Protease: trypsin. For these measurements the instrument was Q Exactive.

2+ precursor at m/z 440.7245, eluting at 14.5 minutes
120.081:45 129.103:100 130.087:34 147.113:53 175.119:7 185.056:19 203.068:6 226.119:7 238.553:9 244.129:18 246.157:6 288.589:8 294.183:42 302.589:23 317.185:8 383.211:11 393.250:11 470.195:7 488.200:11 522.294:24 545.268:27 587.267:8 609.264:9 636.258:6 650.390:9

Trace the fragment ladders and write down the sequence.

Precursor neutral mass is 879.434 Da (m/z 440.7245, charge state 2+).

y ladder as read from the C-terminus, with water plus a proton (19.018) as the base:
y1 147.113: +128.095 = K
y2 294.183: +147.070 = F
y3 393.250: +99.067 = V
y4 522.294: +129.044 = E
y5 650.390: +128.096 = K
Remainder from the last y ion to MH+: 230.05 = maybe D + D

b ions read from the N-terminal end; the starting point is a proton (1.007):
b(n) 488.200: +487.193 = residues not identified by this step
b(n) 587.267: +99.067 = V
Subtracting water and the last b ion from MH+: 275.16 = a mass that would fit F + K

Together the steps give [230.05]KEVFK, with each open stretch written as its mass.

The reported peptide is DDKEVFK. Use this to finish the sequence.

The gap of 230.05 is DD, calculated 230.054.
Peptide mass: 879.434 Da (calculated).

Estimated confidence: 99%
Fragment matches: F immonium = 120.081, y1-18 = 129.103, y1-17 = 130.087, y1 = 147.113, a2 = 203.068, int(DK) = 244.129, y2 = 294.183, y5-17^2 = 317.185, y6^2 = 383.211, y3 = 393.250, b4-18 = 470.195, b4 = 488.200, y4 = 522.294, b5 = 587.267, y5 = 650.390